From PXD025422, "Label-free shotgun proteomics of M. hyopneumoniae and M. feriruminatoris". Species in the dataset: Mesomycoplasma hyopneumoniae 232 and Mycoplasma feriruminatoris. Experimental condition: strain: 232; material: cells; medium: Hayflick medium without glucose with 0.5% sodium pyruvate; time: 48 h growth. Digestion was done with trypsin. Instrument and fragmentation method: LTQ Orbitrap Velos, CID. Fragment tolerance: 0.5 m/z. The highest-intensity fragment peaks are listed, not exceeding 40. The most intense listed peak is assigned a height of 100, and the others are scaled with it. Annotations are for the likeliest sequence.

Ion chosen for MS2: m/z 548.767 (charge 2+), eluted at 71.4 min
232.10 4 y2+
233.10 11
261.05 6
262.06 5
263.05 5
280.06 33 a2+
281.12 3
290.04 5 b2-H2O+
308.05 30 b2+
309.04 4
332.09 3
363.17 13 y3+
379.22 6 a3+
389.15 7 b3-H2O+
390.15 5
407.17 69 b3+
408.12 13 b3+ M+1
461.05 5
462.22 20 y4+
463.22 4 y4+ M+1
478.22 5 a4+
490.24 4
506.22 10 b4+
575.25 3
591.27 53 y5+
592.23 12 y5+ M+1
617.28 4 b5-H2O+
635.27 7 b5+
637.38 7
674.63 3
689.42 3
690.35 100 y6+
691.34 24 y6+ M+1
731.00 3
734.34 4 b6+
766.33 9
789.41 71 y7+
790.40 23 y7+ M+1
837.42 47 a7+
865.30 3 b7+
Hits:
- C(cam)FVVEVMGR	confident, 99%
Formula: C47H77N13O13S2 | Intensity explained: 88% | Organism: Mesomycoplasma hyopneumoniae | Precursor neutral mass: 1095.519 Da